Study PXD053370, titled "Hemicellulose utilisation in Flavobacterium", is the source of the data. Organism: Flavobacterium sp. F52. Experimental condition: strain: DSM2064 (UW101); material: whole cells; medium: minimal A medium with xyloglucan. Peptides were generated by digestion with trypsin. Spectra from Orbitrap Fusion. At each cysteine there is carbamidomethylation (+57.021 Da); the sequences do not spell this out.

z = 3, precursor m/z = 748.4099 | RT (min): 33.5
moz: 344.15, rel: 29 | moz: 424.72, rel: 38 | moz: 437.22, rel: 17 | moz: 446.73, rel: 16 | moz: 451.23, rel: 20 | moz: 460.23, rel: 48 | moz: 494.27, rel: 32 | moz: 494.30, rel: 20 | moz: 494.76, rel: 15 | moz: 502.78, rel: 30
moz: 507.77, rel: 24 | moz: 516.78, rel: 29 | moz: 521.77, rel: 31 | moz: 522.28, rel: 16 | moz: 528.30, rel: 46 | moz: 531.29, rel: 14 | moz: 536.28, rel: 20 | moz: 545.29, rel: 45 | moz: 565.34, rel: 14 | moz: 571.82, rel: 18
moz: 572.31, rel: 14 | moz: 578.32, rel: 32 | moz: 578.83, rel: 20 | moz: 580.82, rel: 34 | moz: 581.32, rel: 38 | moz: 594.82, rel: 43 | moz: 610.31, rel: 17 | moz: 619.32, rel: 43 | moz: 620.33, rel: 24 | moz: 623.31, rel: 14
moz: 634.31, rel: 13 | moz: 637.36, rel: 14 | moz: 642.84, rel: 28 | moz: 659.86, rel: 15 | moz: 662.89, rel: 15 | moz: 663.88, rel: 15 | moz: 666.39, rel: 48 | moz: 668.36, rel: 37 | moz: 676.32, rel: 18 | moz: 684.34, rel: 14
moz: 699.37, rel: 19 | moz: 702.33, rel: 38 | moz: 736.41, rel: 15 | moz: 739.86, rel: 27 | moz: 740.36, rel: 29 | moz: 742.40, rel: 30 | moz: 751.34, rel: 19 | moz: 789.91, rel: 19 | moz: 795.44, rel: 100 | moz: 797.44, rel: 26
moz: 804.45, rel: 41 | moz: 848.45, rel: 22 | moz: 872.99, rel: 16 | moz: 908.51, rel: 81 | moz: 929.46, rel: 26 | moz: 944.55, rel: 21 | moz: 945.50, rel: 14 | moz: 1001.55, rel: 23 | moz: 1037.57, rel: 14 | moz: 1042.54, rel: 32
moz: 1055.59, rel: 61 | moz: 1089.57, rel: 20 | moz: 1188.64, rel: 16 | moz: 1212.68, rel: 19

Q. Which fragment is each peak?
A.
m/z 494.30: y4
m/z 565.34: y5
m/z 666.39: y6
m/z 795.44: y7
m/z 908.51: y8
m/z 1055.59: y9
m/z 528.30: y9^2
m/z 662.89: y12^2
m/z 424.72: b7^2
m/z 460.23: b8^2
m/z 516.78: b9^2
m/z 1089.57: b10
m/z 545.29: b10^2
m/z 1188.64: b11
m/z 594.82: b11^2
m/z 668.36: b12^2
m/z 1037.57: y9-H2O
m/z 619.32: b5-H2O
m/z 451.23: b8-H2O^2
m/z 507.77: b9-H2O^2
m/z 536.28: b10-H2O^2
m/z 742.40: precursor-H2O^3

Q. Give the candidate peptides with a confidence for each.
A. ELEKHPNAIGVFLETAHPIK
Estimated probability: 0.99

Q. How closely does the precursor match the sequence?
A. We calculate m/z 748.4109, so the error is -1.4 ppm.

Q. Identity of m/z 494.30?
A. At m/z 494.30 the ion is y4, which denotes the last 4 residues (HPIK), charge 1+.